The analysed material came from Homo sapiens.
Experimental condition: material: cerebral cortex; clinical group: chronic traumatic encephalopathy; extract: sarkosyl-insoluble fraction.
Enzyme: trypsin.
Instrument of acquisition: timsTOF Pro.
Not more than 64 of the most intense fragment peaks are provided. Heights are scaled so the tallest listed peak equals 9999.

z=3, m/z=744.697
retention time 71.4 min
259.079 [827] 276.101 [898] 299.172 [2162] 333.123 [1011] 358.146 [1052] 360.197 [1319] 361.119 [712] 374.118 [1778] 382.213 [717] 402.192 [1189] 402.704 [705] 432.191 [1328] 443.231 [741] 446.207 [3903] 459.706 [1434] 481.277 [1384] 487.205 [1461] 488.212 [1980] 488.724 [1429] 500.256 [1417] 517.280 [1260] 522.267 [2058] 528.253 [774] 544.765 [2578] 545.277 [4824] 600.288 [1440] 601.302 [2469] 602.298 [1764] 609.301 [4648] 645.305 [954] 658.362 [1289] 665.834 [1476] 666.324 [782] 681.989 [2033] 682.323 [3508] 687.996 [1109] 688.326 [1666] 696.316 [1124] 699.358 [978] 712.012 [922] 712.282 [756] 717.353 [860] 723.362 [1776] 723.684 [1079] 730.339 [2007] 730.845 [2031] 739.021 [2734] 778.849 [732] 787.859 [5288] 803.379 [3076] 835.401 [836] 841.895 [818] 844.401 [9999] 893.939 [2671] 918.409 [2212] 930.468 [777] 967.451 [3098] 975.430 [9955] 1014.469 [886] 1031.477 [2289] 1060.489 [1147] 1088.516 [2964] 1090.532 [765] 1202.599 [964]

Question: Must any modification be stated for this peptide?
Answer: Modified: yes (oxidation on M4).

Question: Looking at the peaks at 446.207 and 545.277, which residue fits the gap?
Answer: The separation is 99.070, consistent with valine (V) at residue mass 99.068.

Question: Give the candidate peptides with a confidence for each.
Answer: LGQM[+15.9949]VIDEELLGDGHSYSPR [confident, 99%]

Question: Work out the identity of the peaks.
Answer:
522.27 y4
609.30 y5
803.38 y7
402.19 y7++
918.41 y8
459.71 y8++
975.43 y9
488.21 y9++
1088.52 y10
544.77 y10++
601.30 y11++
665.83 y12++
730.34 y13++
787.86 y14++
844.40 y15++
893.94 y16++
967.45 y17++
645.31 y17+++
688.00 y18+++
299.17 b3
446.21 b4
545.28 b5
658.36 b6
1031.48 b9
778.85 y14-H2O++
835.40 y15-H2O++
481.28 b5-CH4SO
528.25 b5-NH3
517.28 a5
723.36 parent-CH4SO+++
739.02 parent-NH3+++
276.10 internal-QM[+15.9949]
333.12 internal-GQM[+15.9949]
360.20 internal-M[+15.9949]VI
374.12 internal-DEE
432.19 internal-GQM[+15.9949]V
487.21 internal-IDEE
688.33 y18+++ M+1
730.85 y13++ M+1